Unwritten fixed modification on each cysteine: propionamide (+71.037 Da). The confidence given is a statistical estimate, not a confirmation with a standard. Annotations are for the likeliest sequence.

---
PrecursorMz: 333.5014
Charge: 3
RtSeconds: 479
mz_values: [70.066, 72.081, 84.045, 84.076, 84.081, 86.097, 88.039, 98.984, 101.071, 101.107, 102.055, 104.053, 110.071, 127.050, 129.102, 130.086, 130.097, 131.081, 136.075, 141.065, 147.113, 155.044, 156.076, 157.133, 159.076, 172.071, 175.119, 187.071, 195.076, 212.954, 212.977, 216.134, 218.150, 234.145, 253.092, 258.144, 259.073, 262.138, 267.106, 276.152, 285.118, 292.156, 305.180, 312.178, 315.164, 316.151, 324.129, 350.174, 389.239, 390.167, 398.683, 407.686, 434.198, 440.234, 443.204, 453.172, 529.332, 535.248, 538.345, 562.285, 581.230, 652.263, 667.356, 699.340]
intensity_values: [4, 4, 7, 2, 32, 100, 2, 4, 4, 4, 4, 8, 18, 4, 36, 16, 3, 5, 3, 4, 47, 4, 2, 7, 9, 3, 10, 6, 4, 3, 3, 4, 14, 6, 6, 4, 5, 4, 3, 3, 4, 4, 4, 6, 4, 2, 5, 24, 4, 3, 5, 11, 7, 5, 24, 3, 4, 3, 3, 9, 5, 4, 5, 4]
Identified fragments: E-H2O immonium = 84.05; K-NH3 immonium = 84.08; L/I immonium = 86.10; D immonium = 88.04; Q immonium = 101.07; K immonium = 101.11; E immonium = 102.06; H immonium = 110.07; y1-H2O = 129.10; y1-NH3 = 130.09; internal AS-CO = 131.08; internal AS-H2O = 141.07; y1 = 147.11; a2 = 157.13; internal AS = 159.08; internal AD = 187.07; y2-H2O = 216.13; y2 = 234.15; internal DH = 253.09; internal HE = 267.11; y3 = 305.18; internal ADH = 324.13; y6(2+) = 350.17; y7-H2O(2+) = 398.68; y7(2+) = 407.69; y8-H2O(2+) = 434.20; y8(2+) = 443.20; internal ADHE = 453.17; y5 = 562.29; y6 = 699.34
Best candidate: LADHEQASK - very high, 99%
Mods: none
Formula: C41H67N13O16
Monoisotopic mass: 997.4829 Da
Share of listed intensity explained: 74%
Bond coverage: 7 of 8

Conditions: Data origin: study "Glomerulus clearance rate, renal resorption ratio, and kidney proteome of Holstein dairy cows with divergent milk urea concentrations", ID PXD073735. This sample is of Bos taurus origin. Sample conditions: strain: German Holstein; material: kidney cortex and medulla; medium: total mixed ration, 15% crude protein. Enzymatic digestion was performed using trypsin. Note that the instrument was Q Exactive HF.